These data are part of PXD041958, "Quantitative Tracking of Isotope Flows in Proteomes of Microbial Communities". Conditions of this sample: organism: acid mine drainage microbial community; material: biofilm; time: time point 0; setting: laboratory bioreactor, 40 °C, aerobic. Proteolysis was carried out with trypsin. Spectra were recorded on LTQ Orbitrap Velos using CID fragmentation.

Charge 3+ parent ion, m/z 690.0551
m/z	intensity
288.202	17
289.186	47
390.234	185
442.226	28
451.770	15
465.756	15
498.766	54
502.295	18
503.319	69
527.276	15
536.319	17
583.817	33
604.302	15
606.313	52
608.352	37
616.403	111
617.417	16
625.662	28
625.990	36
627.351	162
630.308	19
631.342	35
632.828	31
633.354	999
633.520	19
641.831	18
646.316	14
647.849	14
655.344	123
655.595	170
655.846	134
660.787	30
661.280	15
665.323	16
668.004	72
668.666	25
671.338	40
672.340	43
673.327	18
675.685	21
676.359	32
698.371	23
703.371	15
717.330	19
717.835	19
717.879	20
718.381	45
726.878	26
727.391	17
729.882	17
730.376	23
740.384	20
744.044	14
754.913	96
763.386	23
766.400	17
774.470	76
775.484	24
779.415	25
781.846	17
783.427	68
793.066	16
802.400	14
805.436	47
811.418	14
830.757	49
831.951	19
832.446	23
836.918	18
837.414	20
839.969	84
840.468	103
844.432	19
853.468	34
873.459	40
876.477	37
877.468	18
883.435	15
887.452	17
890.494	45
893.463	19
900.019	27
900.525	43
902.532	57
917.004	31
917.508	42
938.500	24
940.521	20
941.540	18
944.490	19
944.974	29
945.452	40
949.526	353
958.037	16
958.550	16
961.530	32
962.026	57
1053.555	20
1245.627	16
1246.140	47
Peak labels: 289.186 y3 +AAK, 390.234 y4 +T, 503.319 y5 +L, 616.403 y6 +I, 774.470 y8 +SA, 902.532 y9 +Q, 451.770 y9++, 608.352 y12++ +EAL, 949.526 y18++, 633.354 y18+++, 740.384 b7, 853.468 b8 +I, 1053.555 b10 +EA, 940.521 y18-H2O++
Ranked matches:
1. GIPQ[+0.9840]ETLIEALQSAILTAAK (90%)
PTMs: deamidation on Q4; Calculated monoisotopic mass: 2067.1463 Da; Intensity explained: 41%; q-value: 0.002; Precursor neutral mass: 2067.143 Da